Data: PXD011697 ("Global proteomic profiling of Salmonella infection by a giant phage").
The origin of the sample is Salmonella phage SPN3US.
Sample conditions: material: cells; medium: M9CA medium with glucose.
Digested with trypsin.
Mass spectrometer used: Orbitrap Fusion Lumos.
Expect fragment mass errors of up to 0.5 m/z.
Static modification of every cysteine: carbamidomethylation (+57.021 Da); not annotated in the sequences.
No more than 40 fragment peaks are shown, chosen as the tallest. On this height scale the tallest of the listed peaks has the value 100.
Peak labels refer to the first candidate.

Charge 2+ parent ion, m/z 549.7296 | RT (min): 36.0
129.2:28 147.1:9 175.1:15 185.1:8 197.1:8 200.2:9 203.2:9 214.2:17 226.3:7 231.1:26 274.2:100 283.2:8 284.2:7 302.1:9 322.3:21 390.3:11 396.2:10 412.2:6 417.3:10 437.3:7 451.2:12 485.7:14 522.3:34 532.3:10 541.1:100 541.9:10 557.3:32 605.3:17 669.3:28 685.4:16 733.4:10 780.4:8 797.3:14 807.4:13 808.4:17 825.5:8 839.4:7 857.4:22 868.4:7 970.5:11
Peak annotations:
y1 +R	175.1
y2 +F	322.3
y3 +E	451.2
y4 +A	522.3
y5 +M(+15.99)	669.3
y6 +Q	797.3
y7 +A	868.4
b2 +DD	231.1
b3 +A	302.1
y6-NH3	780.4
b4-H2O	412.2
a2	203.2
a3	274.2
p-H2O²⁺	541.1
Match: DDAQM(+15.99)AEFR
P(correct): 0.99
PTMs: oxidation on M5
Chemical formula: C44H67N13O18S
Precursor error: -0.1 ppm
Share of listed intensity explained: 54%
Backbone bonds with an ion: 7 of 8
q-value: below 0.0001
Precursor neutral mass: 1097.445 Da
Residues the ladder does not order: none